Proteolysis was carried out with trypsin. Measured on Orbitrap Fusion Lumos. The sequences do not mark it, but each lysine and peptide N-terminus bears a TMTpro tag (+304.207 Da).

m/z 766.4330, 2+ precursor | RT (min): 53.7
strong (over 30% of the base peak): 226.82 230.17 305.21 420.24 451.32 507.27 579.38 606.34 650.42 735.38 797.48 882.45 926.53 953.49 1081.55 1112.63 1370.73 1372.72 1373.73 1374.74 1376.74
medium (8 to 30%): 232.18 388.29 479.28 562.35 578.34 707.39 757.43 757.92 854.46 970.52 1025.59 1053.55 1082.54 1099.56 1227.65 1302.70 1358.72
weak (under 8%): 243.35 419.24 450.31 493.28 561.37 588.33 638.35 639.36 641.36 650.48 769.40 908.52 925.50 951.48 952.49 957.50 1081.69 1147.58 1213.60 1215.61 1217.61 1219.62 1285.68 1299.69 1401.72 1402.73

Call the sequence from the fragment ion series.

Precursor neutral mass is 1530.851 Da (m/z 766.4330, charge state 2+).

y ladder (C-terminus first), start = water + proton (19.018):
y1 451.32: +432.30 = K(+304.21)
y2 579.38: +128.06 = Q
y3 650.42: +71.04 = A
y4 797.48: +147.06 = F
y5 926.53: +129.05 = E
y6 1025.59: +99.06 = V
y7 1112.63: +87.04 = S
Delta mass, final y ion to intact peptide (MH+): 419.23 = D with the terminal +304.21

b ladder from the N-terminus, baseline proton = 1.007:
b1 420.24: +419.23 = D with the terminal +304.21
b2 507.27: +87.03 = S
b3 606.34: +99.07 = V
b4 735.38: +129.04 = E
b5 882.45: +147.07 = F
b6 953.49: +71.04 = A
b7 1081.55: +128.06 = Q
What is left from the last b ion to MH+ less water: 432.30 = K(+304.21)

The spectrum is assigned to DSVEFAQK, calculated mass 1530.854 Da.

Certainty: 99%
Interpreted peaks: [(305.21, "whole tag"), (420.24, "b1"), (451.32, "y1"), (479.28, "a2"), (507.27, "b2"), (561.37, "y2-H2O"), (562.35, "y2-NH3"), (578.34, "a3"), (579.38, "y2"), (588.33, "b3-H2O"), (606.34, "b3"), (650.42, "y3"), (707.39, "a4"), (735.38, "b4"), (757.43, "prec-H2O++"), (757.92, "prec-NH3++"), (797.48, "y4"), (854.46, "a5"), (882.45, "b5"), (908.52, "y5-H2O"), (925.50, "a6"), (926.53, "y5"), (953.49, "b6"), (1025.59, "y6"), (1053.55, "a7"), (1081.55, "b7"), (1112.63, "y7")]